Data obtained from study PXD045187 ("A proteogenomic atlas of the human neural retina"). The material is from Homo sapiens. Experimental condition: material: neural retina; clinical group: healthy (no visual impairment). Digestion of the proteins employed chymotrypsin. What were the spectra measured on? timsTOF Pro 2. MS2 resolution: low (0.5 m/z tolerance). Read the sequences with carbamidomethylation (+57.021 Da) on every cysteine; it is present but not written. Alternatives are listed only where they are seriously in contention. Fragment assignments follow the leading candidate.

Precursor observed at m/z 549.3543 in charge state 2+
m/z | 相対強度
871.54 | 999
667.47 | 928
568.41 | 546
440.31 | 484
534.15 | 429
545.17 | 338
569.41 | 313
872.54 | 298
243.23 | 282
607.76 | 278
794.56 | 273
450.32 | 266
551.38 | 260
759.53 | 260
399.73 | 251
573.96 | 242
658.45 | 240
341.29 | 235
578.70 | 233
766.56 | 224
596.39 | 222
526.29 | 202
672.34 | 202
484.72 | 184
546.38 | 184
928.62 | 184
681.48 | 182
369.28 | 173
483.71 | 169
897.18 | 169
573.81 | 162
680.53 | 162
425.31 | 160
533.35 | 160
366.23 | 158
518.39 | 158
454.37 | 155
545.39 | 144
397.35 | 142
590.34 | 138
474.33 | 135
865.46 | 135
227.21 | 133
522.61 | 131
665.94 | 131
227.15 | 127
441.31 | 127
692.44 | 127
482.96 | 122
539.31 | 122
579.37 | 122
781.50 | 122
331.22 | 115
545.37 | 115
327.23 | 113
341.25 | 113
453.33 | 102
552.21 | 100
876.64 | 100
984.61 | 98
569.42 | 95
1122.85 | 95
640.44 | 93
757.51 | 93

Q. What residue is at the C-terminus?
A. W = tryptophan.

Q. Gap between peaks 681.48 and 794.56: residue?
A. Between the peaks lies a gap of 113.08, matching leucine or isoleucine (L/I), for which the residue mass is 113.08.

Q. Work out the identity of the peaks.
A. 545.17 [y4]; 658.45 [y5 +I]; 757.51 [y6 +V]; 871.54 [y7 +N]; 984.61 [y8 +I]; 227.21 [b2 +II]; 341.29 [b3 +N]; 440.31 [b4 +V]; 681.48 [b6 +IK]; 794.56 [b7 +L]; 876.64 [b8-NH3]; 441.31 [b4 iso1]; 872.54 [y7 iso1]

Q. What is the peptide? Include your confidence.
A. IINVIKLVW, probability 98%

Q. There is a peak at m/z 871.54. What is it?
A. Peak m/z 871.54 -> y7: the last 7 residues (NVIKLVW), charge 1+.

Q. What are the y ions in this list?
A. y4, y5, y6, y7 and y8.

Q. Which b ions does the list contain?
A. b2, b3, b4, b6 and b7.

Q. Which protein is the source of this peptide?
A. Prenylcysteine oxidase 1 (PCYOX1, Q9UHG3), residues 135 to 143.